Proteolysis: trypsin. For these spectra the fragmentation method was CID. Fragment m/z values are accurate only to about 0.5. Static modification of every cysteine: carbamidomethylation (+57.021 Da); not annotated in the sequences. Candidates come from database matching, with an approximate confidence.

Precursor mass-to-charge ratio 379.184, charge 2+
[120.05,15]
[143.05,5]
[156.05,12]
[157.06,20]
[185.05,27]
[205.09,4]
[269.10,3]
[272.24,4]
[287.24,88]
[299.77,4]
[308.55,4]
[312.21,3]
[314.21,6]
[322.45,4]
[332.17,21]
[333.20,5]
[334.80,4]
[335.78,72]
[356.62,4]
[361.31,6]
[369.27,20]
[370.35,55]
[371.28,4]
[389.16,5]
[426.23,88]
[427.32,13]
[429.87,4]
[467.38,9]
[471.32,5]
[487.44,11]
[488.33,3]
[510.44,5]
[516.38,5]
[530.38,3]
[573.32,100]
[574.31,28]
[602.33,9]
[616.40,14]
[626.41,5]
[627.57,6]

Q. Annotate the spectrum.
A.
y1 +H	156.05
y3 +GV	312.21
y4 +G	369.27
y5 +G	426.23
y6 +F	573.32
y6++	287.24
y7++ +P	335.78
b2 +SP	185.05
b3 +F	332.17
b4 +G	389.16
b7 +GGV	602.33
b3-H2O	314.21
a2	157.06
prec-H2O++	370.35
F immonium	120.05
y5 isotope	427.32
y6 isotope	574.31

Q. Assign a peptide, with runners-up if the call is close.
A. SPFGGGVH
Chance of being right: 99%

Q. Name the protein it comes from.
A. Pyruvate dehydrogenase E1 component subunit beta (pdhB, P21882), residues 117 to 124.